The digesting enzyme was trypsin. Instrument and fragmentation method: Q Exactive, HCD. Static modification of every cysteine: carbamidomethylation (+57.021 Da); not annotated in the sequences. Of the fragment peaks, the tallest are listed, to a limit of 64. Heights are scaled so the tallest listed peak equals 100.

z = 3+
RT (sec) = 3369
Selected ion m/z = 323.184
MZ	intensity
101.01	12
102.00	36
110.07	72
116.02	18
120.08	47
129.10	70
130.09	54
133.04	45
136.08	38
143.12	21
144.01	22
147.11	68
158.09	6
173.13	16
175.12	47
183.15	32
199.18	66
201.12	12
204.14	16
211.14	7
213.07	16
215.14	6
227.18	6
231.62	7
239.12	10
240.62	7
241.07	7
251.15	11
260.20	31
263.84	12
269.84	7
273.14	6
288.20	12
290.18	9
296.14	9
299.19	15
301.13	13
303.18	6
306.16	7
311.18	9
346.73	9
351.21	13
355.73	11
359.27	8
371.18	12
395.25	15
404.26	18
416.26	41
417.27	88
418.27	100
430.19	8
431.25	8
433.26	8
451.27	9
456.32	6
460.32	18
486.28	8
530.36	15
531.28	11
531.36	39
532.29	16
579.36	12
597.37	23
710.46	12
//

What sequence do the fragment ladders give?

Precursor neutral mass is 966.530 Da (m/z 323.184, charge state 3+).

y ions in order from the C-terminus, measured from water plus a proton (19.018):
y1 147.11: +128.09 = K
y2 260.20: +113.09 = L/I
y3 359.27: +99.07 = V
y4 460.32: +101.05 = T
y5 597.37: +137.05 = H
y6 710.46: +113.09 = L/I
From the last y ion up to MH+: 257.08 = a gap that may be C(+57.02) + P (this step gives no order)

So far the sequence reads (257.08 Da)LHTVLK, with masses in place of the unread parts. Mass does not tell L from I, so L stands for either.

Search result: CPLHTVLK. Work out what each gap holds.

The gap of 257.08 is C(+57.02)P, calculated 257.083.
Calculated mass 966.532 Da; observed 966.530 Da.

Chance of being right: 0.99
Fragment ions: 110.07 immonium H; 129.10 y1-H2O+; 147.11 y1+; 130.09 y1-NH3+; 133.04 a1+; 260.20 y2+; 597.37 y5+; 460.32 y4+; 404.26 y7++; 299.19 y5++; 395.25 y7-H2O++; 710.46 y6+; 579.36 y5-H2O+; 371.18 b3+; 355.73 y6++; 290.18 y5-H2O++; 346.73 y6-H2O++; 451.27 internal-LHTV; 296.14 b5-H2O++; 359.27 y3+; 269.84 y7+++